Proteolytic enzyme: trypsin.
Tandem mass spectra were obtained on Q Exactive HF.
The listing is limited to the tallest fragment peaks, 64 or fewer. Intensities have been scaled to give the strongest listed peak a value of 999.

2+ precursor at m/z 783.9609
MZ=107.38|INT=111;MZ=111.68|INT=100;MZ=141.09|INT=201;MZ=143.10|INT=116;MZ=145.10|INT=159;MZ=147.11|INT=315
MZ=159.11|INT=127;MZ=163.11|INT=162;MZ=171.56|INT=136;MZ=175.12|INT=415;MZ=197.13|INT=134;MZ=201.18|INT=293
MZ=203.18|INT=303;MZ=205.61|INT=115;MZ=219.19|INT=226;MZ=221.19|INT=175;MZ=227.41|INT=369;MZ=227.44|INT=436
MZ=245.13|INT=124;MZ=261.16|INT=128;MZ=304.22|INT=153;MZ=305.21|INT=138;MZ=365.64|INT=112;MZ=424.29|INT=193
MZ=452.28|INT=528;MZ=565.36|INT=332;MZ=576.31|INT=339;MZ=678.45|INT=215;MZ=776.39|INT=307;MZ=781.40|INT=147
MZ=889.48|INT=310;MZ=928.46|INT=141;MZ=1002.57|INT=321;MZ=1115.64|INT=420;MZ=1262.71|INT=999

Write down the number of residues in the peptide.
Number of residues: 11.

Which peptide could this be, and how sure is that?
{"(itraq8)-FLLLAESNTVR": 0.99}

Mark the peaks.
452.28: b1; 1115.64: y10; 175.12: y1; 576.31: y5; 565.36: b2; 1002.57: y9; 889.48: y8; 776.39: y7; 678.45: b3; 424.29: a1

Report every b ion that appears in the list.
b1, b2 and b3.